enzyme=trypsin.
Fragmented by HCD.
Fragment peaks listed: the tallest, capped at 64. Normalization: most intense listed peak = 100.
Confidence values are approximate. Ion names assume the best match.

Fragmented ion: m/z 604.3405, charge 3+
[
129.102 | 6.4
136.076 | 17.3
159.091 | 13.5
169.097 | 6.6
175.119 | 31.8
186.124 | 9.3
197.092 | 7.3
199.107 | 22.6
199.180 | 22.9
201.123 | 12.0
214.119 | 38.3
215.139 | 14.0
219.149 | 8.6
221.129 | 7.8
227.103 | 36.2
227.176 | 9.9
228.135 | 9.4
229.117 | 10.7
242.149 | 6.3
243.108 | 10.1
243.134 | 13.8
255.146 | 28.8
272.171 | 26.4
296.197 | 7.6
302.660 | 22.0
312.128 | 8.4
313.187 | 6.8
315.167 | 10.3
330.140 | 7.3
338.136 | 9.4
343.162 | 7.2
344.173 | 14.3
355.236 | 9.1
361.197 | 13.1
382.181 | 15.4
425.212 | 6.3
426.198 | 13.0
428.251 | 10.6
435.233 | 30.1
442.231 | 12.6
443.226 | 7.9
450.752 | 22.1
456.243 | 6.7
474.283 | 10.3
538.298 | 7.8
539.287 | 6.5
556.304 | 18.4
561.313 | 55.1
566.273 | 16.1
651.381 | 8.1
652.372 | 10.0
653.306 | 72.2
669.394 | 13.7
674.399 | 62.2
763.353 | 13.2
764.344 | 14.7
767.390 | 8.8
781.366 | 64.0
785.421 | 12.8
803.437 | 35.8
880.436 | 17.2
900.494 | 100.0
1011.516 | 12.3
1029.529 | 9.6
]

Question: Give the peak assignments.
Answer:
175.12  y1 +R
361.20  y2 +W
474.28  y3 +L
561.31  y4 +S
674.40  y5 +L
803.44  y6 +E
900.49  y7 +P
450.75  y7^2
1029.53  y8 +E
227.18  b2 +LI
355.24  b3 +Q
556.30  b5 +NS
669.39  b6 +L
344.17  y2-NH3
785.42  y6-H2O
442.23  y7-NH3^2
1011.52  y8-H2O
538.30  b5-H2O
539.29  b5-NH3
651.38  b6-H2O
652.37  b6-NH3
199.18  a2
199.11  EP-CO internal
201.12  SL internal
215.14  IE-CO internal
227.10  EP internal
242.15  IQ internal
243.11  QN internal
243.13  IE internal
312.13  QNS-H2O internal
315.17  NSL internal
330.14  QNS internal
428.25  NSLI internal
443.23  IQNS internal
159.09  imm W

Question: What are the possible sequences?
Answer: LIQNSLIEPELSLWR 0.99
Likely interfering peptide: VNVEIETFVQSMYPR, charge 3, m/z 604.64; its peaks: b2 214.12, y2 272.17, b3 313.19, y3 435.23, y4 566.27, y5 653.31, y6 781.37, y7 880.44